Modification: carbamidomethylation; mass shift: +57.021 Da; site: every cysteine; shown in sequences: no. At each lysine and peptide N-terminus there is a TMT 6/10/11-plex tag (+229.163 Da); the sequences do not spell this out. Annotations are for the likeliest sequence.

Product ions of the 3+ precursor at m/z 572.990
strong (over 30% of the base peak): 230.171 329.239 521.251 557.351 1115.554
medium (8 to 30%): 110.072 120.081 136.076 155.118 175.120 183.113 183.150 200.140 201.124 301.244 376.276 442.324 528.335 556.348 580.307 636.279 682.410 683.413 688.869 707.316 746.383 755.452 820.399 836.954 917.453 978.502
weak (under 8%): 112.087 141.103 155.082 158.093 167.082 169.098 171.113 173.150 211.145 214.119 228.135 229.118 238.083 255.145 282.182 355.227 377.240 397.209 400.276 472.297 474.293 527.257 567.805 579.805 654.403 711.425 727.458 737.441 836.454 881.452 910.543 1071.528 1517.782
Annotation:
ion	m/z
y1 +K	376.276
b1 +V	329.239
b2 +I	442.324
b3 +D	557.351
b4 +P	654.403
a1	301.244
cleaved tag	230.171
Best candidate: VIDPPINS[Phospho]PVK
Chance of being right: 0.90
Modifications: phosphorylation on S8; Elemental formula: C70[13C]8H132N15[15N]2O23P; Theoretical neutral mass: 1715.9629 Da; Backbone bonds with an ion: 5 of 10; Observed mass: 1715.948 Da

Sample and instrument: The sample was sourced from Mus musculus. Sample details: strain: C57BL/6J; material: pancreatic islets.